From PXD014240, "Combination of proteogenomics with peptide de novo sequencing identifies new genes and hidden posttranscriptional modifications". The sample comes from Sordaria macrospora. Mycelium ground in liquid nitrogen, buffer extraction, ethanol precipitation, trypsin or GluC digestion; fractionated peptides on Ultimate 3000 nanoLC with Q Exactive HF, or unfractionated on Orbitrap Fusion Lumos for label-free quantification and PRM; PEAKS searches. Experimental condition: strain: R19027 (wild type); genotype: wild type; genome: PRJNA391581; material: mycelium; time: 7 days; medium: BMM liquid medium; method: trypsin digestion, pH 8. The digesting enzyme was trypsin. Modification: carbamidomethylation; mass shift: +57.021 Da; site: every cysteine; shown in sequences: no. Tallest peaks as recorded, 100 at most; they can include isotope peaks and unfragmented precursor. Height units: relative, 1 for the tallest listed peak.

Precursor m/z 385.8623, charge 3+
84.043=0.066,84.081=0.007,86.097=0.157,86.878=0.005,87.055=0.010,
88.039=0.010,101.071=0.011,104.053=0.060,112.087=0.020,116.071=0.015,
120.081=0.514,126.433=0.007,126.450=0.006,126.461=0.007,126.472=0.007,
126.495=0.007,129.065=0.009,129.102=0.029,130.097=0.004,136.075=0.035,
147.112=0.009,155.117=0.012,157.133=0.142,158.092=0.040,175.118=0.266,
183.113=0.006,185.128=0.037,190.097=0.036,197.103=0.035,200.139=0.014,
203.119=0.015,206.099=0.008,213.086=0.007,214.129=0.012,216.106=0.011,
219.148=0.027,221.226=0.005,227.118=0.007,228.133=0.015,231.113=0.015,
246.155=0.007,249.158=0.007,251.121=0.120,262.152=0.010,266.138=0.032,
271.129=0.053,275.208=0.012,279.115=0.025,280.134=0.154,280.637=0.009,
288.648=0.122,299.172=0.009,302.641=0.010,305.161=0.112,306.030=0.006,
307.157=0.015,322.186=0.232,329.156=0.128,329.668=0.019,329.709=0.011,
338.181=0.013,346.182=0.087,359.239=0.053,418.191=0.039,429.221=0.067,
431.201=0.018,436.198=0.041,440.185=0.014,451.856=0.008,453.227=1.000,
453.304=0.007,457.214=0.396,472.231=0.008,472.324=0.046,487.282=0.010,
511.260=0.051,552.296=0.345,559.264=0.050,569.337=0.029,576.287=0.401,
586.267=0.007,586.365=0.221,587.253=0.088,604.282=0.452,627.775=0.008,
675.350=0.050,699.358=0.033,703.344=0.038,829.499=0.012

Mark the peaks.
y1 +R = 175.118, y2 +F = 322.186, y3 +M = 453.227, y3++ = 227.118, y4 +V = 552.296, y5 +F = 699.358, b2 +GR = 214.129, b3 +D = 329.156, b4 +Q = 457.214, b5 +F = 604.282, b5++ = 302.641, b6 +V = 703.344, y1-NH3 = 158.092, y2-NH3 = 305.161, y3-NH3 = 436.198, b2-NH3 = 197.103, b4-NH3 = 440.185, b5-H2O = 586.267, b5-NH3 = 587.253, a4 = 429.221, a5 = 576.287, a6 = 675.350, internal MF-CO = 251.121, internal MF = 279.115, immonium Q-NH3 = 84.043, immonium D = 88.039, immonium Q = 101.071, immonium M = 104.053, immonium R-NH3 = 112.087, immonium F = 120.081

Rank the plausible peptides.
GRDQFVMFR
Estimated probability: 99%

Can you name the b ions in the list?
b2, b3, b4, b5 and b6.

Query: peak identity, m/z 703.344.
m/z 703.344 represents b6, namely the first 6 residues (GRDQFV), charge 1+.

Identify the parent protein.
Eukaryotic translation initiation factor 3 subunit B (PRT1, A0A8S9A3D2), residues 167 to 175.